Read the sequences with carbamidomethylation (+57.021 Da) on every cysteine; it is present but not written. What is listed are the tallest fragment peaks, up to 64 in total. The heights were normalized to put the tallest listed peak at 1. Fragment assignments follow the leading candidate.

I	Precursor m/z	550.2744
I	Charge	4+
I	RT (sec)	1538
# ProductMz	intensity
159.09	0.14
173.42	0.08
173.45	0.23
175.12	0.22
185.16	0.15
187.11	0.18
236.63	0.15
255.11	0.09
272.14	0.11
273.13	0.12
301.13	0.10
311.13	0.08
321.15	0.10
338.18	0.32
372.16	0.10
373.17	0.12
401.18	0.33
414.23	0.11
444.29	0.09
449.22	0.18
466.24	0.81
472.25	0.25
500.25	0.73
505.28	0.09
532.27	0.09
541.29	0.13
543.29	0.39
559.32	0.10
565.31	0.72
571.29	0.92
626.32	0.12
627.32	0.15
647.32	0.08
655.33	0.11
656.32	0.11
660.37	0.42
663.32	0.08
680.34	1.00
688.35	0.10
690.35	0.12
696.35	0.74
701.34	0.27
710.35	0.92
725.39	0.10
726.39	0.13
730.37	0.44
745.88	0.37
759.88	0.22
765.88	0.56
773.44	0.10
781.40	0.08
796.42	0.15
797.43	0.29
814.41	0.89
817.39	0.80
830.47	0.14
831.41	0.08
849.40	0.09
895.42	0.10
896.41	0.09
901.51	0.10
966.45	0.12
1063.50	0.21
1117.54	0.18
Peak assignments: y1 175.12, y2 338.18, y3 466.24, y4 565.31, y5 680.34, y10 1117.54, y12++ 730.37, y13++ 765.88, y14++ 814.41, b2 272.14, b3 401.18, b4 500.25, b5 571.29, b9++ 541.29, b13++ 710.35, b14++ 759.88, b15++ 817.39, y2-NH3 321.15, y3-NH3 449.22, y5-NH3 663.32, y7-NH3 849.40, b2-NH3 255.11, b9-H2O++ 532.27, b13-H2O++ 701.34, a4 472.25, a5 543.29, int. AWR 414.23, imm. W 159.09
Best candidate: DREVAPAWRPN[Ammonia-loss]GSVDVQYR 0.65

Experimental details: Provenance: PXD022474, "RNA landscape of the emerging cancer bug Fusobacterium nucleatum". Sample organism: Fusobacterium nucleatum subsp. nucleatum ATCC 23726. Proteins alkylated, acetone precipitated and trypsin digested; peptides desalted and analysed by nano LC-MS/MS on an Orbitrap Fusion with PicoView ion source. The sample: strain: ATCC 23726. Proteins were cut into peptides with trypsin. Fragmentation: HCD; instrument: Orbitrap Fusion.